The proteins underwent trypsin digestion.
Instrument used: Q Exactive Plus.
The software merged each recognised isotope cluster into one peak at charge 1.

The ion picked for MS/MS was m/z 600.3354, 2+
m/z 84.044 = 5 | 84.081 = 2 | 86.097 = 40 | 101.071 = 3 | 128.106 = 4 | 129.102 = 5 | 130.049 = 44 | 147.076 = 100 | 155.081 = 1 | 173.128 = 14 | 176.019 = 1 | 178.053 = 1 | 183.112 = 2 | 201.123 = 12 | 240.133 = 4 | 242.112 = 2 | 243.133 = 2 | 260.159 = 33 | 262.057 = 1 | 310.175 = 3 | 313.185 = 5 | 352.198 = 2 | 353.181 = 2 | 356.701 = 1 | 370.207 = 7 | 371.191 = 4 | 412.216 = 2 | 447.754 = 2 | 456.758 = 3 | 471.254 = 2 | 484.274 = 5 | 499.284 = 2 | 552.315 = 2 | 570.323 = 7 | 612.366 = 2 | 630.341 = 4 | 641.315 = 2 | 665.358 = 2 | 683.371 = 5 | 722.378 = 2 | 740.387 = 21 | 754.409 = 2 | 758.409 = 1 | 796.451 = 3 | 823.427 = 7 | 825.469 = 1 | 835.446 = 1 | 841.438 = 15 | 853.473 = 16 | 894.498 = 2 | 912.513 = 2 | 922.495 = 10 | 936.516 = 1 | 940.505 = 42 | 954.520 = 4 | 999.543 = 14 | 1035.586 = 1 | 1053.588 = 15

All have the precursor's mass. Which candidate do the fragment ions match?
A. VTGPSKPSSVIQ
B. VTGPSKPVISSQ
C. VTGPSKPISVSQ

A, namely VTGPSKPSSVIQ. Matched b and y fragment ions: 10 for A, 6 for B and 6 for C.

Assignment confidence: firm, 98%
Labelled peaks:
147.076  y1
260.159  y2
630.341  y6
999.543  y10
201.123  b2
570.323  b6
754.409  b8
841.438  b9
940.505  b10
1053.588  b11
130.049  y1-17
243.133  y2-17
183.112  b2-18
240.133  b3-18
552.315  b6-18
823.427  b9-18
412.216  b9-18(2+)
922.495  b10-18
1035.586  b11-18
173.128  a2
912.513  a10
155.081  internal GP
242.112  internal GPS
313.185  internal PSK
370.207  internal GPSK
371.191  internal PSSV
484.274  internal PSSVI
84.044  immonium Q-17
84.081  immonium K-17
86.097  immonium L/I
101.071  immonium Q